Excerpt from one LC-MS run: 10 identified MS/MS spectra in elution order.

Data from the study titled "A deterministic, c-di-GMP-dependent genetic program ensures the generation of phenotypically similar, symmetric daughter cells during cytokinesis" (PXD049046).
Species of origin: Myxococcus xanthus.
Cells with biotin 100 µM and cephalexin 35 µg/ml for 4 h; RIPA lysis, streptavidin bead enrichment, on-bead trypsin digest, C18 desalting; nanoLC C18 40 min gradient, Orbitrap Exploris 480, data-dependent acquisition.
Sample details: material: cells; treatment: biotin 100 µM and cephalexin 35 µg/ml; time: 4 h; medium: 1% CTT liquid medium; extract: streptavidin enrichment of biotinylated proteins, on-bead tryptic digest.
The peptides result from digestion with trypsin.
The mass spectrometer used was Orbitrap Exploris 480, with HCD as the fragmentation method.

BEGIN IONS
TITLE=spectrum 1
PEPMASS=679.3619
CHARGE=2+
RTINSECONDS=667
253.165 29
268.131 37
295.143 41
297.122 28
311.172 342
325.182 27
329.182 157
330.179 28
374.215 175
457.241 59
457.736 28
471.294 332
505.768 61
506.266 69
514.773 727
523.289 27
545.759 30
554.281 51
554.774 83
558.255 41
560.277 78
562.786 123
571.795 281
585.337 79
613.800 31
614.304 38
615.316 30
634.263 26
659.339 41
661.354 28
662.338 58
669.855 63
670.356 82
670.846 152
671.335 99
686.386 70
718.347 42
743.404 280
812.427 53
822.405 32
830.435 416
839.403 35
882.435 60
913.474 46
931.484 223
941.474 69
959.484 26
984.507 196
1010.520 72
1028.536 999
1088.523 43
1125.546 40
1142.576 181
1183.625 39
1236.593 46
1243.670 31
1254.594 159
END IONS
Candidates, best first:
1. LREQLGTADQAR (prob. 90%)
Error: -1.3 ppm; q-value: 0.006
What each peak is:
| m/z | ion |
|---|---|
| 253.165 | b2-17 |
| 374.215 | y3 |
| 560.277 | y5 |
| 614.304 | y11-17^2 |
| 670.356 | precursor-18^2 |
| 670.846 | precursor-17^2 |
| 718.347 | y7 |
| 941.474 | y9-18 |
| 959.484 | y9 |
| 984.507 | b9 |
| 1088.523 | y10 |
| 1183.625 | b11 |
Apparently also in the isolation window: LTNPTSGTNPQVK [z=2] - b3 329.182, y4 471.294, y5 585.337, b7 671.335, y6 686.386, y7 743.404, y8 830.435, y9 931.484, y10 1028.536, y11 1142.576

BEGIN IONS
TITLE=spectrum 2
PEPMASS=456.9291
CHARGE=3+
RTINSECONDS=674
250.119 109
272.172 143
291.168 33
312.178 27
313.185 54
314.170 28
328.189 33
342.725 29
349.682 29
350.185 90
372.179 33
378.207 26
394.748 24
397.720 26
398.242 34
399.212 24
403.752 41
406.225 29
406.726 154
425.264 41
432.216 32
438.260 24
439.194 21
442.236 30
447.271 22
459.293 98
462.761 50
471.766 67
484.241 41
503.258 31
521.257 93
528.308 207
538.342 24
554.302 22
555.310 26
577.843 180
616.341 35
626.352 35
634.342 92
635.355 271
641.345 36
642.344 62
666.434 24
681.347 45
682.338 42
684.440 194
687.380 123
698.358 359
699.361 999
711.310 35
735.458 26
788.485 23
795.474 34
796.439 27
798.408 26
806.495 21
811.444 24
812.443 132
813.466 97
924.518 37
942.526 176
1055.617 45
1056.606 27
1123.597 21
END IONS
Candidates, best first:
1. VDVIEEPKPSKK (prob. 99%)
Error: -0.4 ppm; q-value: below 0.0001
What each peak is:
| m/z | ion |
|---|---|
| 313.185 | KPS internal |
| 314.170 | b3 |
| 328.189 | DVI internal |
| 342.725 | y6^2 |
| 372.179 | IEE internal |
| 398.242 | y7-18^2 |
| 459.293 | y4 |
| 462.761 | y8-18^2 |
| 471.766 | y8^2 |
| 484.241 | EEPK internal |
| 528.308 | y9^2 |
| 577.843 | y10^2 |
| 626.352 | y11-18^2 |
| 635.355 | y11^2 |
| 666.434 | y6-18 |
| 684.440 | y6 |
| 795.474 | y7-18 |
| 924.518 | y8-18 |
| 942.526 | y8 |
| 1055.617 | y9 |
Apparently also in the isolation window: VIGSELHR [z=2] - y2 312.178, y3 425.264, y4 554.302, y6 698.358, y7 811.444

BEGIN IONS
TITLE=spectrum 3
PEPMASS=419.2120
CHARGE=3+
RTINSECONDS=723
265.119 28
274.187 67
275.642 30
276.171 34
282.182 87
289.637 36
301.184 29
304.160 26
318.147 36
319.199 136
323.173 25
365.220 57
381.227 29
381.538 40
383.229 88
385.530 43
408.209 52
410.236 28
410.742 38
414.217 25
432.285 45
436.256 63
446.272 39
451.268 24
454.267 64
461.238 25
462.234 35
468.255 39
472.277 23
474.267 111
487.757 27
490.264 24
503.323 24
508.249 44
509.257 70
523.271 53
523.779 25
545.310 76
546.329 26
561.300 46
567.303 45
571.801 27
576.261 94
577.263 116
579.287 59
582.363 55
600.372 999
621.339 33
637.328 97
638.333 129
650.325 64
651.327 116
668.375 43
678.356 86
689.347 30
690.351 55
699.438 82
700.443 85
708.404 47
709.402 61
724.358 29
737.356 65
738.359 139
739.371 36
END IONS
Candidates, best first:
1. THTTHGFAEVR (prob. 90%)
Error: +2.9 ppm; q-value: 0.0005
What each peak is:
| m/z | ion |
|---|---|
| 274.187 | y2 |
| 289.637 | b5^2 |
| 318.147 | b6^2 |
| 385.530 | y10^3 |
| 408.209 | y7^2 |
| 474.267 | y4 |
| 509.257 | y9^2 |
| 621.339 | y5 |
| 678.356 | y6 |
Apparently also in the isolation window: VSAAFADR [z=2] - y4 508.249, y5 579.287, y6 650.325, y7 737.356

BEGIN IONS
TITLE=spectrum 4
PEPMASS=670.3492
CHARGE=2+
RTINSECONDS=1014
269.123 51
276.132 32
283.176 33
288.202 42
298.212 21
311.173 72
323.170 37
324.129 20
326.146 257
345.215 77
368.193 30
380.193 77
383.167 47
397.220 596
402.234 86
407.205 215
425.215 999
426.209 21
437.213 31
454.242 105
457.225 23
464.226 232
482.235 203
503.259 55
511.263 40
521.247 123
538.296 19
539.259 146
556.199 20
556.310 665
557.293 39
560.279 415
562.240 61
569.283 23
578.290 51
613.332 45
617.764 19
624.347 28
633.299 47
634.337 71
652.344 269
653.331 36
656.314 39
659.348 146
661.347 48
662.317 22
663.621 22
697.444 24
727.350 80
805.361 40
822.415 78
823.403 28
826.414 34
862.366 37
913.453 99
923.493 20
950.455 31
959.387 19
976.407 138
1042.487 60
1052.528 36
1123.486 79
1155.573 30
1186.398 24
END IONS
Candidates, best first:
1. ALLESVASEHGAR (prob. 90%)
Error: -4.0 ppm; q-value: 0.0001
What each peak is:
| m/z | ion |
|---|---|
| 298.212 | b3 |
| 457.225 | y9^2 |
| 569.283 | y5 |
| 578.290 | y11^2 |
| 656.314 | y6 |
| 661.347 | precursor-18^2 |
| 727.350 | y7 |
| 826.414 | y8 |
| 913.453 | y9 |
| 1042.487 | y10 |
| 1155.573 | y11 |

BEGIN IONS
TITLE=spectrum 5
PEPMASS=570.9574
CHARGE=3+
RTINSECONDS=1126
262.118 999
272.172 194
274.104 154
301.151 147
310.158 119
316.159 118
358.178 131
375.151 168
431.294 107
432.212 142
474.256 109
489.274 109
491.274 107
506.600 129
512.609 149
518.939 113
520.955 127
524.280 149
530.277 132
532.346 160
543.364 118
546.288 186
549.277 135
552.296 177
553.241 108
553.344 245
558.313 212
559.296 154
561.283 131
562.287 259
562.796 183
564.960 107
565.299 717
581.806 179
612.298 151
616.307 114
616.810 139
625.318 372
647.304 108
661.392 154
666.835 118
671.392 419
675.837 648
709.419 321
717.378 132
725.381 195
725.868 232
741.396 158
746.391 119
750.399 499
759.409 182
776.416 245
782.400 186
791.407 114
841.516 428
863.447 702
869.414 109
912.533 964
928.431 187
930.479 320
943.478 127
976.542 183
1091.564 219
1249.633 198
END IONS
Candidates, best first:
1. FNVTSADLSDETGKVK (prob. 99%)
Error: +1.9 ppm; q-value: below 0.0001
What each peak is:
| m/z | ion |
|---|---|
| 262.118 | b2 |
| 274.104 | SAD internal |
| 375.151 | TSAD internal |
| 431.294 | y4 |
| 532.346 | y5 |
| 546.288 | y10^2 |
| 549.277 | b5 |
| 564.960 | precursor-18^3 |
| 581.806 | y11^2 |
| 616.307 | y12-18^2 |
| 616.810 | y12-17^2 |
| 625.318 | y12^2 |
| 661.392 | y6 |
| 666.835 | y13-18^2 |
| 675.837 | y13^2 |
| 725.381 | y14^2 |
| 776.416 | y7 |
| 782.400 | y15^2 |
| 863.447 | y8 |
| 976.542 | y9 |
| 1091.564 | y10 |
| 1249.633 | y12 |

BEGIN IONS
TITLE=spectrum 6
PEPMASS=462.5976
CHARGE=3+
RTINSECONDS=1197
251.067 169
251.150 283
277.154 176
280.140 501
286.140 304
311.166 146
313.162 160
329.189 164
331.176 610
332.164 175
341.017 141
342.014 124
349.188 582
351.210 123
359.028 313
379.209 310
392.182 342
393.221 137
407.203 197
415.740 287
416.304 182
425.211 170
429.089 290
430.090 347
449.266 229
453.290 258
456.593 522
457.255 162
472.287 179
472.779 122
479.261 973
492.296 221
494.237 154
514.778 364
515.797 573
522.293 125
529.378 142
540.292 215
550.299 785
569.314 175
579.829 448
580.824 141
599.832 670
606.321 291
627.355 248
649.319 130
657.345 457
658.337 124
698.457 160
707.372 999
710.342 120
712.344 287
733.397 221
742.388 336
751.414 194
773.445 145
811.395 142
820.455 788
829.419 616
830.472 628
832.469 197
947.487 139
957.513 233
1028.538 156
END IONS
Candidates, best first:
1. QVGASLGDELIRK (prob. 99%)
Error: +2.6 ppm; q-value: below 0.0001
What each peak is:
| m/z | ion |
|---|---|
| 415.740 | y7^2 |
| 416.304 | y3 |
| 425.211 | b5-18 |
| 456.593 | precursor-18^3 |
| 472.287 | y8^2 |
| 515.797 | y9^2 |
| 529.378 | y4 |
| 579.829 | y11^2 |
| 710.342 | b8-18 |
| 773.445 | y6 |
| 830.472 | y7 |

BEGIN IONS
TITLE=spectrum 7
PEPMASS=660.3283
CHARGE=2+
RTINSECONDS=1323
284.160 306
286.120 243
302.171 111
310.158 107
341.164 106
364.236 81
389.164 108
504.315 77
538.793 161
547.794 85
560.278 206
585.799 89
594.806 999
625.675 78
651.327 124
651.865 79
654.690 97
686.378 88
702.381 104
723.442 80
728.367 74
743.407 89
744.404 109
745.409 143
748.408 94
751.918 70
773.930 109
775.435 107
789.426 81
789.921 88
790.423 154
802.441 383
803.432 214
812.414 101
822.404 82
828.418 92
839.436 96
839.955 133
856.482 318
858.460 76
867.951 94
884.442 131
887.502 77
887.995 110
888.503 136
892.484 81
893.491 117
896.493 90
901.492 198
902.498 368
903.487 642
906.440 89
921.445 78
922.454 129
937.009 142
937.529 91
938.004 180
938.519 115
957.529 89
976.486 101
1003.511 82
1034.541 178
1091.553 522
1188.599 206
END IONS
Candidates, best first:
1. MPGMTGSELLQR (prob. 99%)
Error: +3.6 ppm; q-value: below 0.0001
What each peak is:
| m/z | ion |
|---|---|
| 286.120 | b3 |
| 585.799 | y11-18^2 |
| 594.806 | y11^2 |
| 651.327 | precursor-18^2 |
| 745.409 | y6 |
| 802.441 | y7 |
| 903.487 | y8 |
| 1034.541 | y9 |
| 1091.553 | y10 |
| 1188.599 | y11 |

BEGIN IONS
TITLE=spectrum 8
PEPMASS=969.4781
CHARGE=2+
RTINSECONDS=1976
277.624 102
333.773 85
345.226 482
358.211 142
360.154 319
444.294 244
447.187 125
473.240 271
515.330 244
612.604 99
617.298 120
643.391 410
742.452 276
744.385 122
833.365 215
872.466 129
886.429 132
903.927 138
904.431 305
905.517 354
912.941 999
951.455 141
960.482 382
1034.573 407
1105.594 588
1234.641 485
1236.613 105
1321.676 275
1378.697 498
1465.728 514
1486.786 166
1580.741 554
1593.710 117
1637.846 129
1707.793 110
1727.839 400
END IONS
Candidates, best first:
1. LPFDSGSEAEYVQAVIGR (prob. 90%)
Error: -5.9 ppm; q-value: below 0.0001
What each peak is:
| m/z | ion |
|---|---|
| 345.226 | y3 |
| 358.211 | b3 |
| 360.154 | PFD internal |
| 444.294 | y4 |
| 447.187 | PFDS internal |
| 473.240 | b4 |
| 515.330 | y5 |
| 617.298 | b6 |
| 643.391 | y6 |
| 742.452 | y7 |
| 833.365 | b8 |
| 903.927 | y17-18^2 |
| 904.431 | y17-17^2 |
| 905.517 | y8 |
| 912.941 | y17^2 |
| 960.482 | precursor-18^2 |
| 1034.573 | y9 |
| 1105.594 | y10 |
| 1234.641 | y11 |
| 1321.676 | y12 |
| 1378.697 | y13 |
| 1465.728 | y14 |
| 1580.741 | y15 |
| 1727.839 | y16 |

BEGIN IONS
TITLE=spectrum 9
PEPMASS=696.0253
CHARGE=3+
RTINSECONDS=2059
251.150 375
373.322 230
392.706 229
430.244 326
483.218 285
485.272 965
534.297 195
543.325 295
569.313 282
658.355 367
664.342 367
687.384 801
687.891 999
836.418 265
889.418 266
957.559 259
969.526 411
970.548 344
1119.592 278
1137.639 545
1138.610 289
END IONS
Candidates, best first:
1. AC[+57.0215]FTLENIPAPTLDLPGTR (prob. 90%)
Error: -1.2 ppm; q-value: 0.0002
What each peak is:
| m/z | ion |
|---|---|
| 430.244 | y4 |
| 485.272 | y9^2 |
| 543.325 | y5 |
| 569.313 | y11^2 |
| 658.355 | y6 |
| 969.526 | y9 |
| 1137.639 | y11 |

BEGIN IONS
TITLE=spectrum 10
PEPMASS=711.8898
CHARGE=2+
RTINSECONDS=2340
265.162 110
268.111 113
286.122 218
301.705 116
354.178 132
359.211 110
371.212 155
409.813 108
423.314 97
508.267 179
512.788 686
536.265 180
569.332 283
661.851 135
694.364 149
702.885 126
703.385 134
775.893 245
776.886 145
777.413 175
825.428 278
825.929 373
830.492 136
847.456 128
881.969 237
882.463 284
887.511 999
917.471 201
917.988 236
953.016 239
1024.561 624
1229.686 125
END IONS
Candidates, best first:
1. GPMLHGALMQLVR (prob. 90%)
Error: +1.1 ppm; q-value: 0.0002
What each peak is:
| m/z | ion |
|---|---|
| 268.111 | b3-18 |
| 286.122 | b3 |
| 508.267 | a5 |
| 512.788 | y9^2 |
| 536.265 | b5 |
| 569.332 | y10^2 |
| 702.885 | precursor-18^2 |
| 703.385 | precursor-17^2 |
| 777.413 | b8 |
| 830.492 | y7 |
| 887.511 | y8 |
| 1024.561 | y9 |